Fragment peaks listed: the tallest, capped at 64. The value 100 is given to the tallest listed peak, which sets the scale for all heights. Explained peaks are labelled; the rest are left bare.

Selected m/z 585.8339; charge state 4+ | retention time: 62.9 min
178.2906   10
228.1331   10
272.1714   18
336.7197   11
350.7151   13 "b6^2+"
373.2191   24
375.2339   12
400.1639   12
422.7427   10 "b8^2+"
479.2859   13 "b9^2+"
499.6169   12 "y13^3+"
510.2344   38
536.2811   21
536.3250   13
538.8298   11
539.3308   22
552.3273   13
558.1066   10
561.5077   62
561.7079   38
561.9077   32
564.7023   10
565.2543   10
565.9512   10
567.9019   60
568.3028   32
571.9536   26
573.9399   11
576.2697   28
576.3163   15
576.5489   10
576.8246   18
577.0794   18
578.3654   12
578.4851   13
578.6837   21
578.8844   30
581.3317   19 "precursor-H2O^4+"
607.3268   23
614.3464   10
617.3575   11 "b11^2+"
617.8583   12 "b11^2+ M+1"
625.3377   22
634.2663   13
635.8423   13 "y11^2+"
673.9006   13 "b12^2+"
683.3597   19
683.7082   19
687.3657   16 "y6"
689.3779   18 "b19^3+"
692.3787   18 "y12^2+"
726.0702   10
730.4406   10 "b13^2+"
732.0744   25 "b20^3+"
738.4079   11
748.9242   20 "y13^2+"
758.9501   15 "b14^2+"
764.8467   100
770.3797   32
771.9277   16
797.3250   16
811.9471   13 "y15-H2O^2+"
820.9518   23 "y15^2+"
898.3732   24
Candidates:
1) IRPVPHSGLIYIIGHPEGEKK | secure
Modifications: none; Theoretical neutral mass: 2339.3114 Da; Precursor mass error: -2.1 ppm; Explained intensity: 21%; Bond coverage: 11 of 20; Protein match: Serine protease FAM111A (Fam111a, Q9D2L9); Position in protein: 458-478; Species: Mus musculus; Order not shown by the fragments: I1-H6, S7-G8, P16-E19

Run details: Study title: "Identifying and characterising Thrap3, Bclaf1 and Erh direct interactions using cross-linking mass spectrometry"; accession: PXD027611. The sample analysed here came from Mus musculus. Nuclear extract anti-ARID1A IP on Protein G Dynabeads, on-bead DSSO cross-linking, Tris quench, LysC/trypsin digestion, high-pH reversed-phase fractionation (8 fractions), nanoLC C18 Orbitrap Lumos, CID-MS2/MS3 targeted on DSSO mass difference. Experimental condition: strain: mouse embryonic stem cells; material: nuclear extract; treatment: DSSO cross-linking; extract: anti-ARID1A immunoprecipitation, high-pH reversed-phase fractionated. The proteins had been digested by trypsin. Spectra were recorded on Orbitrap Fusion Lumos using CID fragmentation.